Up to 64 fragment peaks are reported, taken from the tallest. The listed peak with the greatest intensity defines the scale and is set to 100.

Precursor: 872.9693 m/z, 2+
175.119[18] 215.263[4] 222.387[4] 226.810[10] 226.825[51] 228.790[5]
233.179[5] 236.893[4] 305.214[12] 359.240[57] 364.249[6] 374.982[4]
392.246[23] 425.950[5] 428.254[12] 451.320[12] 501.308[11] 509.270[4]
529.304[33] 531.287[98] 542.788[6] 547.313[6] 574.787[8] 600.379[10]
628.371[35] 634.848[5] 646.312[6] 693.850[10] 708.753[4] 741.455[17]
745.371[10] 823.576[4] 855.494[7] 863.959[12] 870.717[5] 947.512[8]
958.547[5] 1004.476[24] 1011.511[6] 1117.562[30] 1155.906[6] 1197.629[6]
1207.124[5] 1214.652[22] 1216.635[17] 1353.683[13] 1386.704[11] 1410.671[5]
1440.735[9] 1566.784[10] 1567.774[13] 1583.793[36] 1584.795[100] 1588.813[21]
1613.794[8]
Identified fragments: 175.119 = y1, 359.240 = y3, 531.287 = y5, 646.312 = y6, 1004.476 = y9, 1117.562 = y10, 1216.635 = y11, 1353.683 = y12, 392.246 = b1, 529.304 = b2, 628.371 = b3, 741.455 = b4, 855.494 = b5, 1214.652 = b8, 1386.704 = b10, 693.850 = b10++, 1197.629 = b8-NH3, 364.249 = a1, 501.308 = a2, 600.379 = a3, 863.959 = p-H2O++, 305.214 = cleaved tag
Likeliest peptide: (+304.21)-SHVINMLDGDALR
P(correct): 99%
Could also be: none in contention
Formula: C68[13C]7H126N20[15N]2O23S; Monoisotopic mass: 1743.9262 Da; Precursor mass error: -1.3 ppm; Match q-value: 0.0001; Residues whose order the peaks leave open: M6-L7, G9-D10, A11-L12

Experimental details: The digestion used trypsin. Acquisition instrument: Orbitrap Fusion Lumos.